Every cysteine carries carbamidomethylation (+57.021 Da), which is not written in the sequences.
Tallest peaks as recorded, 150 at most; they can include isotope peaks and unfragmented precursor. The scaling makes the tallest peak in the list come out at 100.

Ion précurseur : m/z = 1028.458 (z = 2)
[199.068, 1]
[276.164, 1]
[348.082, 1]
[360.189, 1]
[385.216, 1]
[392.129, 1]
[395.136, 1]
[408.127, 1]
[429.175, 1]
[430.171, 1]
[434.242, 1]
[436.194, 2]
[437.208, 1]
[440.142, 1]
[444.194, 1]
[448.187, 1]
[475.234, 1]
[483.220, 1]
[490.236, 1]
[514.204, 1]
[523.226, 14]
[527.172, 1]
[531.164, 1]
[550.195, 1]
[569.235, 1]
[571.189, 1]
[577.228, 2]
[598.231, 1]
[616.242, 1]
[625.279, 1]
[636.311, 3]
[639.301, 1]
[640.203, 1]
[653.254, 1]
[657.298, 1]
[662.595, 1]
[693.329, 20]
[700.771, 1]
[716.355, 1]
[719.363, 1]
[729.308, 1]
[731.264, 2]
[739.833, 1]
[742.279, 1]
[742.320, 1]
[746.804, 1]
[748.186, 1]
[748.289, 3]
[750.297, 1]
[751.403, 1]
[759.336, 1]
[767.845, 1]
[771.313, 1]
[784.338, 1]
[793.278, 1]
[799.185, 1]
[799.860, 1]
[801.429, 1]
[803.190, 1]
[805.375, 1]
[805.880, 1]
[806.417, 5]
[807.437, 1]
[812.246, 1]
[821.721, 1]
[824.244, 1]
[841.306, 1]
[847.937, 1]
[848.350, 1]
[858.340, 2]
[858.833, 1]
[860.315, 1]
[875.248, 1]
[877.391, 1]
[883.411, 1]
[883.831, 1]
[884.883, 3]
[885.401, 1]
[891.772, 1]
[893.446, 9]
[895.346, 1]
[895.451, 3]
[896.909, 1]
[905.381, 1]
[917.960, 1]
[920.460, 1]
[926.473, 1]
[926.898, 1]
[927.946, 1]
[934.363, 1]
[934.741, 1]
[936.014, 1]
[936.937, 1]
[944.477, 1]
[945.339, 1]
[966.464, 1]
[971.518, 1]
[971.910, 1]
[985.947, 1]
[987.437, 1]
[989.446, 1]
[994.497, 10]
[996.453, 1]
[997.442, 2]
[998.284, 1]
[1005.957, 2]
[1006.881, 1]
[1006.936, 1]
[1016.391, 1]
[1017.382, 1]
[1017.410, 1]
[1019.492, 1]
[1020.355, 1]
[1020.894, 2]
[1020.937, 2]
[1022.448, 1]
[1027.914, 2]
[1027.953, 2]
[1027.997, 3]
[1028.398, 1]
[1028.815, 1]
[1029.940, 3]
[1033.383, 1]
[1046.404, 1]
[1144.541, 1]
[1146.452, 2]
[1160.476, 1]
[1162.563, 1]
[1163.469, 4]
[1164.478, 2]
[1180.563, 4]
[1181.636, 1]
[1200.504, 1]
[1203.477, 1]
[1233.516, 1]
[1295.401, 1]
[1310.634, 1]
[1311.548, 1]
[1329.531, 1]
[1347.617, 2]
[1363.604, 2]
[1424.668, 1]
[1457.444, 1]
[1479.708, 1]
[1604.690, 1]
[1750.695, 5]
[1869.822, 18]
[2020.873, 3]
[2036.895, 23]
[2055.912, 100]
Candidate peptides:
1. SVTCEGNQWTSLGLSCTR | 0.99
Elemental formula: C83H134N26O31S2
Theoretical neutral mass: 2054.9150 Da
Intensity explained: 58%
Backbone bonds with an ion: 14 of 17
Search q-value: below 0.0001
From protein: Complement factor H isoform X1 (LOC113065508, A0A6P6M8J5)
Precursor neutral mass: 2054.901 Da
Stretches of unproven order: S1-V2, G6-N7, T17-R18
Interpreted peaks: 276.164: y2, 430.171: b4-18, 436.194: y3, 448.187: b4, 523.226: y4, 577.228: b5, 616.242: b6-18, 636.311: y5, 693.329: y6, 731.264: b7-17, 748.289: b7, 806.417: y7, 858.340: b8-18, 884.883: y15^2, 893.446: y8, 926.898: y16-17^2, 994.497: y9, 1146.452: b10-17, 1162.563: y10-18, 1163.469: b10, 1164.478: b10 isotope, 1180.563: y10, 1363.604: b12, 1479.708: y13, 1869.822: y16, 2055.912: prec

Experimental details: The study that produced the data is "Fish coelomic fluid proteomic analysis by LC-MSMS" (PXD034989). Protein digestion was performed with trypsin. Mass spectrometer: timsTOF Pro.